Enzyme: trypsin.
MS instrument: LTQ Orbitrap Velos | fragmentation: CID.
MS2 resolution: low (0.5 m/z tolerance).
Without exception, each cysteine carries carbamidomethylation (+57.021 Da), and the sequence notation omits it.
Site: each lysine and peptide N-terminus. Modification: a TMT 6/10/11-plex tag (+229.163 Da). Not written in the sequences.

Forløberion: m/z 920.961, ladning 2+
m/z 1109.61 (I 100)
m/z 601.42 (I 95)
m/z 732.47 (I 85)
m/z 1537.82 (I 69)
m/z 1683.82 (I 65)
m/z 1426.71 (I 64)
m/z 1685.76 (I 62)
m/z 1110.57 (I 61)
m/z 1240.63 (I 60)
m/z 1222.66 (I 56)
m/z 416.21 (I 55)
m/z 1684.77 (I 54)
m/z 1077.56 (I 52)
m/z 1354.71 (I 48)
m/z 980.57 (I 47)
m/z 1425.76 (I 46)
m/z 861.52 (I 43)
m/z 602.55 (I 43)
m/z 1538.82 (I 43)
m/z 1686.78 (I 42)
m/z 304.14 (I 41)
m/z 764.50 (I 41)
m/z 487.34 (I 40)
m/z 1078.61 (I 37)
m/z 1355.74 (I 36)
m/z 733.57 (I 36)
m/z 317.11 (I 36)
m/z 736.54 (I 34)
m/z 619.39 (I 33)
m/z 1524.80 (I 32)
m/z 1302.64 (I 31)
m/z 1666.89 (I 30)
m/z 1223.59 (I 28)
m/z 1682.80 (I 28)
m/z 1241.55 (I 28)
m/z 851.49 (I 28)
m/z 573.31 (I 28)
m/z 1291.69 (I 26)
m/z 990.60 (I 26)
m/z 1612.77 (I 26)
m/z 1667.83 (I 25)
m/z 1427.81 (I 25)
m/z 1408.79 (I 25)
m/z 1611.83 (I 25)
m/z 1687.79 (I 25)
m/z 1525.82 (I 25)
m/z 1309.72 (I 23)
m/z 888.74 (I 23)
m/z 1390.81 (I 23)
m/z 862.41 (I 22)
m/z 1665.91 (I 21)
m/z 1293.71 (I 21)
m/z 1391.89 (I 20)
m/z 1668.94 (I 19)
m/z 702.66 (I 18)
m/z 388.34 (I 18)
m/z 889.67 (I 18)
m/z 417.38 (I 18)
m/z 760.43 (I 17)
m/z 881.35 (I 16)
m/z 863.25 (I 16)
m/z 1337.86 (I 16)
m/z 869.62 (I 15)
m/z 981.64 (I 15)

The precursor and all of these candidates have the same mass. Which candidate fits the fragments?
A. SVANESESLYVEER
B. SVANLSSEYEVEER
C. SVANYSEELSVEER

Candidate C.

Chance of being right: 99%
Interpreted peaks: 304.14 [y2+] | 388.34 [a2+] | 416.21 [b2+ or y3-NH3+] | 487.34 [b3+] | 601.42 [b4+] | 602.55 [b4+ isotope] | 619.39 [y5+] | 732.47 [y6+] | 733.57 [y6+ isotope] | 764.50 [b5+] | 851.49 [b6+] | 861.52 [y7+] | 862.41 [y7+ isotope] | 980.57 [b7+] | 981.64 [b7+ isotope] | 990.60 [y8+] | 1077.56 [y9+] | 1078.61 [y9+ isotope] | 1109.61 [b8+] | 1110.57 [b8+ isotope] | 1222.66 [b9+] | 1240.63 [y10+] | 1241.55 [y10+ isotope] | 1291.69 [b10-H2O+] | 1309.72 [b10+] | 1354.71 [y11+] | 1355.74 [y11+ isotope] | 1390.81 [b11-H2O+] | 1391.89 [b11-H2O+ isotope] | 1408.79 [b11+] | 1425.76 [y12+] | 1524.80 [y13+] | 1525.82 [y13+ isotope] | 1537.82 [b12+] | 1538.82 [b12+ isotope] | 1666.89 [b13+] | 1667.83 [b13+ isotope]